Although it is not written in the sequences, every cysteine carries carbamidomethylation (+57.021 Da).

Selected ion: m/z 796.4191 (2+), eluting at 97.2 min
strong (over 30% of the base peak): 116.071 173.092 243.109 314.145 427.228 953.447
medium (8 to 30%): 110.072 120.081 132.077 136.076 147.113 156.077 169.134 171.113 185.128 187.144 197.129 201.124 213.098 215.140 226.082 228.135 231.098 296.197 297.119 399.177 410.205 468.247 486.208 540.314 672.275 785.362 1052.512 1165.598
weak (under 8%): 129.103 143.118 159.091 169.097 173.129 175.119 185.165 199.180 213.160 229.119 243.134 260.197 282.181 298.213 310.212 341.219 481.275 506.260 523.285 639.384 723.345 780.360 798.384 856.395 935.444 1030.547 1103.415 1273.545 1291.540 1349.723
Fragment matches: 110.072 [immonium H], 143.118 [LG-CO internal], 156.077 [y1], 159.091 [immonium W], 169.097 [PA internal], 169.134 [VP-CO internal], 171.113 [LG internal], 185.128 [AL internal], 185.165 [LV-CO internal], 197.129 [VP internal], 213.098 [y2], 213.160 [LV internal], 226.082 [b2-NH3], 243.109 [b2], 282.181 [PAL internal], 297.119 [b3-NH3], 298.213 [ALL internal], 310.212 [LVP internal], 314.145 [b3], 399.177 [y3], 410.205 [b4-NH3], 427.228 [b4], 468.247 [PALGE internal], 486.208 [y4], 523.285 [b5-NH3], 540.314 [b5], 639.384 [b6], 672.275 [y6], 785.362 [y7], 856.395 [y8], 935.444 [y9-H2O], 953.447 [y9], 1052.512 [y10], 1165.598 [y11], 1349.723 [y13]
Candidate: NQALLVPALGESWGH
Conf.: very high, 99%
PTMs: none; Elemental formula: C72H110N20O21; Calculated monoisotopic mass: 1590.8154 Da; Intensity explained: 66%; Bonds covered: 12 of 14; Protein's organism: Homo sapiens

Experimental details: The biological source of the sample is Homo sapiens. Sample details: material: cultured cells; fraction: HILIC fraction 8. The method of fragmentation was HCD.